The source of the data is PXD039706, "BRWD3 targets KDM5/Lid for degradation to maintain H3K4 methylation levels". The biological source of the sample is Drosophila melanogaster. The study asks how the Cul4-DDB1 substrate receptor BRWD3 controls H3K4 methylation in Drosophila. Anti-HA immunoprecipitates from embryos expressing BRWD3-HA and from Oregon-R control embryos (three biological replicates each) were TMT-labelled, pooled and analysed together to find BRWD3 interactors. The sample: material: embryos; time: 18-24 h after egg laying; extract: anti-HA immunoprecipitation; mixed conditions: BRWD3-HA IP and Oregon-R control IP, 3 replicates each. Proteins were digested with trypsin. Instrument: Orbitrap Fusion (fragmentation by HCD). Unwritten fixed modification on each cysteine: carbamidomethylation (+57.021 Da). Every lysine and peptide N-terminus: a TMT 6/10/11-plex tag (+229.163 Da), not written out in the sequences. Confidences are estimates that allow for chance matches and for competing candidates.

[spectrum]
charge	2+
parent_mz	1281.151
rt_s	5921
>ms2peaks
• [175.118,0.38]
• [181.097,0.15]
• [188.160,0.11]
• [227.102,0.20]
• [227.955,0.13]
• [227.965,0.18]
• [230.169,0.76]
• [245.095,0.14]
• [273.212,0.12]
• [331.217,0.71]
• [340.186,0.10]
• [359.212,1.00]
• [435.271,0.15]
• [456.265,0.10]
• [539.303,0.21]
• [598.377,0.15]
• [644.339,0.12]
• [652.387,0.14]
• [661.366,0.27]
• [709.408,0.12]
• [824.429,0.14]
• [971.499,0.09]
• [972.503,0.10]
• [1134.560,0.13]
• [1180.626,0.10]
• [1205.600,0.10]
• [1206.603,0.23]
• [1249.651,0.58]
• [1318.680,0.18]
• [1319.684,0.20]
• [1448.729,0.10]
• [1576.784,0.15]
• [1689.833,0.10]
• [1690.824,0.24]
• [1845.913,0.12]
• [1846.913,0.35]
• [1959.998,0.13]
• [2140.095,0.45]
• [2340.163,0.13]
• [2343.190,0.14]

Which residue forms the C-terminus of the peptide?
Arginine [R].

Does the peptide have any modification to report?
Yes - oxidation on M3.

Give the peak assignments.
b1	359.212
cleaved tag	230.169
a1	331.217
y1	175.118
y5	661.366
b3-CH4SO	539.303
y10 iso1	1319.684
y10	1318.680
y3	435.271
b4-CH4SO	652.387
y6	824.429
y8	1134.560
b5-CH4SO	709.408
y15	1845.913
y5-NH3	644.339
b2	456.265
internal PEL	340.186
y9	1205.600
y7 iso1	972.503
y13	1689.833
y7	971.499

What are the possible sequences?
EPM[Oxidation]IGVNQELAYFYPELFR (99%)

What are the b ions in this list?
b1 and b2.

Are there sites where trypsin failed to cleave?
No missed cleavages.